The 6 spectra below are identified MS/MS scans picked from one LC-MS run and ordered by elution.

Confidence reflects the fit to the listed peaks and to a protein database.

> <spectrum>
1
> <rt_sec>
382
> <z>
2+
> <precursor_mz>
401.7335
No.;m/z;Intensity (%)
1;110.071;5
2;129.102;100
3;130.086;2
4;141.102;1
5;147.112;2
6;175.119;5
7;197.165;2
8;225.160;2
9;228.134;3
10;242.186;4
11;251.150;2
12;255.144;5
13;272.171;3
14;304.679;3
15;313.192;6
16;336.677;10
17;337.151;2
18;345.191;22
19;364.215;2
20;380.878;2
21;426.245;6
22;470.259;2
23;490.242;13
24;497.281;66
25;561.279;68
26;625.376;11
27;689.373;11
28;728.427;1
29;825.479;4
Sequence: IKAAM[Oxidation]PR
Match confidence: very high
Alternatives: none
Identified fragments:
561.279: y5
497.281: y5-CH4SO
345.191: y6 2+
490.242: y4
689.373: y6
625.376: y6-CH4SO
336.677: y6-NH3 2+
313.192: y6-CH4SO 2+
426.245: y4-CH4SO
255.144: y2-NH3
175.119: y1
242.186: b2
272.171: y2
225.160: b2-NH3

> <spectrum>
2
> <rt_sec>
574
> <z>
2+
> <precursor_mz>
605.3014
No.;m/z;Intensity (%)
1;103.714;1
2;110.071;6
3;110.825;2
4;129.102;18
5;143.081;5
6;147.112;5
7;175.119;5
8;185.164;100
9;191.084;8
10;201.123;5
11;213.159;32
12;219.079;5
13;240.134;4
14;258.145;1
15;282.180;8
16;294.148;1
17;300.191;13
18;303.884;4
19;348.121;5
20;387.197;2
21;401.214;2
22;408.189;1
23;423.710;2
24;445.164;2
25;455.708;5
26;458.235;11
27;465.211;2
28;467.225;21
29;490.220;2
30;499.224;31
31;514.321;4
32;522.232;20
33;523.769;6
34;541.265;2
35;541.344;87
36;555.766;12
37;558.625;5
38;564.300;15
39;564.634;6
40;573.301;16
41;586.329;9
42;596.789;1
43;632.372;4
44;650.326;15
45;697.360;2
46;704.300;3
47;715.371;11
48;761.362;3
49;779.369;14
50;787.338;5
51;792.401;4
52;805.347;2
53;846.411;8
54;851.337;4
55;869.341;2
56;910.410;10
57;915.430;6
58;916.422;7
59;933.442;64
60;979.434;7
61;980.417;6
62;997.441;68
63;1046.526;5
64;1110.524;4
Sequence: VISMEKGGNM[Oxidation]K
Match confidence: very high
Alternatives: none
Identified fragments:
185.164: a2
997.441: y9
933.442: y9-CH4SO
213.159: b2
499.224: y9 2+
467.225: y9-CH4SO 2+
522.232: y5
129.102: y1-H2O
573.301: precursor-CH4SO 2+
650.326: y6
779.369: y7
300.191: b3
555.766: y10 2+
458.235: y5-CH4SO
715.371: y7-CH4SO
910.410: y8
586.329: y6-CH4SO
191.084: int. SM-CO
846.411: y8-CH4SO
282.180: b3-H2O
979.434: y9-H2O
523.769: y10-CH4SO 2+
980.417: y9-NH3
201.123: int. IS
348.121: int. SME
219.079: int. SM
147.112: y1
455.708: y8 2+
1046.526: y10-CH4SO
1110.524: y10
240.134: int. EK-H2O
761.362: y7-H2O
401.214: y4-CH4SO
465.211: y4
423.710: y8-CH4SO 2+
490.220: y9-H2O 2+
596.789: precursor-NH3 2+
408.189: y3
258.145: int. EK
294.148: y2

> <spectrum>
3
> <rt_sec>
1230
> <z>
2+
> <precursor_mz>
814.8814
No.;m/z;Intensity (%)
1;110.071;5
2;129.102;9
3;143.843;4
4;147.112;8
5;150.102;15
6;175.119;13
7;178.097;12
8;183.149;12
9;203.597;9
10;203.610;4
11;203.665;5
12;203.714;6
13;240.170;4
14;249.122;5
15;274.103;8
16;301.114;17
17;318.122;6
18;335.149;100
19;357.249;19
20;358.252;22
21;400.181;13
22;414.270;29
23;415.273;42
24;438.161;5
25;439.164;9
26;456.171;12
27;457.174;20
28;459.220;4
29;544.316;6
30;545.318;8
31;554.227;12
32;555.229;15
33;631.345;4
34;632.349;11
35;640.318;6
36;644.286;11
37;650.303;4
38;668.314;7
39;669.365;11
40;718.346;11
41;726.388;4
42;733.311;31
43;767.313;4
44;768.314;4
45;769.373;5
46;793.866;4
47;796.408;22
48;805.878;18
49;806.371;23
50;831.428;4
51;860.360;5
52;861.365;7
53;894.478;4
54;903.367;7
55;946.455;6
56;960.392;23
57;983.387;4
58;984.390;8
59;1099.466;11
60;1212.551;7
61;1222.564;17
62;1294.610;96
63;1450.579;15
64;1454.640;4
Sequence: [Acetyl]-SGGGVIRGPAGNNDC[Carbamidomethyl]R
Match confidence: high
Alternatives: none
Identified fragments:
335.149: y2
1294.610: b14
960.392: y9
806.371: precursor-NH3 2+
805.878: precursor-H2O 2+
301.114: b4
175.119: y1
400.181: b5
1099.466: y10-NH3
669.365: b7
903.367: y8
1212.551: y11-NH3
318.122: y2-NH3
894.478: b10
726.388: b8
1454.640: b15

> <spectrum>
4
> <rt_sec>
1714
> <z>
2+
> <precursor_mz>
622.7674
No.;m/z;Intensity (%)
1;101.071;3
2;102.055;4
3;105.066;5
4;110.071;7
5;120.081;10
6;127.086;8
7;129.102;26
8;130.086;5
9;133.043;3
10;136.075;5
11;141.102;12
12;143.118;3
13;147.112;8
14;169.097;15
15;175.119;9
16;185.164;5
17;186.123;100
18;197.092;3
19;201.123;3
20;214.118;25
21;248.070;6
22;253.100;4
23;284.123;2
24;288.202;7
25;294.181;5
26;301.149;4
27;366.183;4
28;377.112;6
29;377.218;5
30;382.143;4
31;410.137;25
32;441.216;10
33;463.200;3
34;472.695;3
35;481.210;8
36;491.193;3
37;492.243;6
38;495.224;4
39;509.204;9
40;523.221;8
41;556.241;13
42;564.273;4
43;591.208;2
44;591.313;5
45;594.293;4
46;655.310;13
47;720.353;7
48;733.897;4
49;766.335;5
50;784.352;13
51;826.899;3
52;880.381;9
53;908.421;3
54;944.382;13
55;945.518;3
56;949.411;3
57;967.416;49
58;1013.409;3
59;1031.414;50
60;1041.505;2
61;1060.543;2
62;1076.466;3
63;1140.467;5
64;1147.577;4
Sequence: NVSC[Carbamidomethyl]EVDM[Oxidation]FK
Match confidence: very high
Alternatives: none
Identified fragments:
186.123: a2
1031.414: y8
967.416: y8-CH4SO
129.102: y1-H2O
410.137: int. DM[Oxidation]F
214.118: b2
556.241: y4
784.352: y6
944.382: y7
655.310: y5
441.216: y3
120.081: immonium F
880.381: y7-CH4SO
509.204: int. VDM[Oxidation]F
147.112: y1
720.353: y6-CH4SO
492.243: y4-CH4SO
248.070: int. SC[Carbamidomethyl]
377.112: int. SC[Carbamidomethyl]E
130.086: y1-NH3
377.218: y3-CH4SO
591.313: y5-CH4SO
294.181: y2
766.335: y6-H2O
102.055: immonium E
301.149: b3
197.092: b2-NH3
133.043: immonium C(cam)
472.695: y7 2+
1013.409: y8-H2O
284.123: b3-NH3

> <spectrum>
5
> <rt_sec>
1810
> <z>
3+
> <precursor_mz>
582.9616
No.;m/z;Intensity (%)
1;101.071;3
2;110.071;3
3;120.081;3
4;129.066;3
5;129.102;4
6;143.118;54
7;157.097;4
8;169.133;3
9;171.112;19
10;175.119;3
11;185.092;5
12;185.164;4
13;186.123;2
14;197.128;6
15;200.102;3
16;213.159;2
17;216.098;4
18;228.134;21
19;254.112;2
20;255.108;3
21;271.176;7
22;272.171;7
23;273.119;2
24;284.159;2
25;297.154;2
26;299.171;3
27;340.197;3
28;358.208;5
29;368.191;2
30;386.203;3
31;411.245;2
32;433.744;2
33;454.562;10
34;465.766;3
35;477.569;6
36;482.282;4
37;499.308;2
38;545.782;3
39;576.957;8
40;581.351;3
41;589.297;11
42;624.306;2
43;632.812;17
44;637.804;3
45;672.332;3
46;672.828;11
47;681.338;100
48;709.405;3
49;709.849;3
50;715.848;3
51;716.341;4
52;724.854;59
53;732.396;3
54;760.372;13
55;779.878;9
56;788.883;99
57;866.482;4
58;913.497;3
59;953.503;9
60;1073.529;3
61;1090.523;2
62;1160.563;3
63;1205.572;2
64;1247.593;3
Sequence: GLGASPSSC[Carbamidomethyl]GFQVARPR
Match confidence: very high
Alternatives: none
Identified fragments:
681.338: y12 2+
788.883: y15 2+
724.854: y13 2+
143.118: a2
228.134: b3
171.112: b2
632.812: y11 2+
760.372: y14 2+
672.828: y12-NH3 2+
589.297: y10 2+
779.878: y15-H2O 2+
576.957: precursor-H2O 3+
271.176: a4
272.171: y2
185.092: int. SP
358.208: a5
216.098: int. GAS
716.341: y13-NH3 2+
157.097: int. SP-CO
482.282: y4-NH3
715.848: y13-H2O 2+
545.782: y9 2+
175.119: y1
120.081: immonium F
465.766: y8 2+
913.497: y8-NH3
672.332: y12-H2O 2+
386.203: b5
299.171: b4
129.066: int. GA
101.071: immonium Q
709.405: y6-NH3
581.351: y5-NH3
1247.593: y11-NH3
1073.529: y9-NH3
1160.563: y10-NH3
368.191: b5-H2O
499.308: y4
411.245: y3-NH3

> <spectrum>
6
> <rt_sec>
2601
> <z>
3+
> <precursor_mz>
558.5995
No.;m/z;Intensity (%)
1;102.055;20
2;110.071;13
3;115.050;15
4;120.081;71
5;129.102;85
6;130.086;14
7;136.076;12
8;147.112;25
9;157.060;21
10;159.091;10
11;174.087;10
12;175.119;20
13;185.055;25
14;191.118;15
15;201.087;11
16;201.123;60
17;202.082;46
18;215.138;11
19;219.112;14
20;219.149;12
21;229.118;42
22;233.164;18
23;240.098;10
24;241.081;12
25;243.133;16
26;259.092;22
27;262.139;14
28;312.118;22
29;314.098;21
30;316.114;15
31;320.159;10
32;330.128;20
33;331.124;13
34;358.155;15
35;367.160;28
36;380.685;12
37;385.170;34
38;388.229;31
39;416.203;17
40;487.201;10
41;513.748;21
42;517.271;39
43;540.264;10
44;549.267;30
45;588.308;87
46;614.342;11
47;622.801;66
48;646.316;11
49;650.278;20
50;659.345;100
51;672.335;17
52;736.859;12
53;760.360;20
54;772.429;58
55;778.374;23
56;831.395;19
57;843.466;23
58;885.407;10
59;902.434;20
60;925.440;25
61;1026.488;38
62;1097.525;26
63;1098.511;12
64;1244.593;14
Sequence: SNEVFATFKQEMDK
Match confidence: very high
Alternatives: none
Identified fragments:
129.102: y1-H2O
120.081: immonium F
622.801: y10 2+
202.082: b2
1026.488: y8
549.267: y9 2+
1097.525: y9
925.440: y7
147.112: y1
185.055: b2-NH3
778.374: y6
314.098: b3-NH3
513.748: y8 2+
102.055: immonium E
650.278: y5
760.360: y6-H2O
672.335: y11 2+
262.139: y2
1244.593: y10
130.086: y1-NH3
331.124: b3
736.859: y12 2+
380.685: y6-H2O 2+
174.087: a2
320.159: int. FAT
540.264: y9-H2O 2+
Probable co-eluting peptide: FLEQQNAALAAEVNR/3 at m/z 558.62, with y1 175.119, y3 388.229, y4 517.271, y5 588.308, b5 646.316, y6 659.345, y7 772.429, b7 831.395, y8 843.466, b8 902.434

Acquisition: The biological source of the sample is Homo sapiens. The sample: material: right atrium biopsy; clinical group: mitral valve regurgitation; fraction: 12. Digested with trypsin. Precursors were fragmented using HCD; instrument: Q Exactive.